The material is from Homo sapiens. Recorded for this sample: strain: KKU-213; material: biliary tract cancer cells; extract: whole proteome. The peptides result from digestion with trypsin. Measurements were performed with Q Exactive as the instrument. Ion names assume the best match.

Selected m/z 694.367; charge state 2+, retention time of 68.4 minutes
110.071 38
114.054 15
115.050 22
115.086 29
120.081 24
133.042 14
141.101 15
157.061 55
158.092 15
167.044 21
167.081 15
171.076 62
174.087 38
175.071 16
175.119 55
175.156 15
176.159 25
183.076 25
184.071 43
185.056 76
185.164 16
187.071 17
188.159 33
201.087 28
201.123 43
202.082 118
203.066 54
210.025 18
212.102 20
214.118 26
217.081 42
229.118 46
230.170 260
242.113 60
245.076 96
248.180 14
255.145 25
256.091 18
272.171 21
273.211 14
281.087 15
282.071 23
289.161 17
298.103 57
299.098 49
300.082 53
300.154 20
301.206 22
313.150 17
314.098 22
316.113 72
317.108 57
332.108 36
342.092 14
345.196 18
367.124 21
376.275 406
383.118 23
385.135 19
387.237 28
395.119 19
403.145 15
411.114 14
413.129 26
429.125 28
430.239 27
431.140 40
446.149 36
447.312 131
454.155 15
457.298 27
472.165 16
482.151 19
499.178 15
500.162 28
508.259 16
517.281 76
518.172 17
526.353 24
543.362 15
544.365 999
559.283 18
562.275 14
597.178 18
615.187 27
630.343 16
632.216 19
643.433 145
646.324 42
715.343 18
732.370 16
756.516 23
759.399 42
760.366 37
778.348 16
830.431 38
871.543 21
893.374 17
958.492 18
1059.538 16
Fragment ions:
174.09: a2
175.07: internal SD-CO
183.08: internal EA-H2O
184.07: b2-H2O
185.06: b2-NH3
187.07: internal AD
201.09: internal EA
201.12: internal DL-CO
202.08: b2
203.07: internal SD
217.08: internal DE-CO
229.12: internal DL
230.17: whole tag
245.08: internal DE
298.10: internal DEA-H2O
299.10: b3-H2O
300.08: b3-NH3
300.15: internal ADL
314.10: internal SDE-H2O
316.11: internal DEA
317.11: b3
332.11: internal SDE
376.28: y1
403.15: internal SDEA
429.13: b4-NH3
431.14: internal DEAD
446.15: b4
447.31: y2
499.18: b5-H2O
500.16: b5-NH3
526.35: y3-H2O
544.37: y3
615.19: b6-NH3
632.22: b6
643.43: y4
756.52: y5
871.54: y6
Sequence: NSDEADLVPAK(tmt) - 99%
Elemental formula: C56[13C]4H99N14[15N]O22
Theoretical neutral mass: 1386.7194 Da
Matched intensity: 68%
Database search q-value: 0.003
Source protein: Chromobox protein homolog 1 (CBX1, P83916)
Location: 140-150
Taxon: Homo sapiens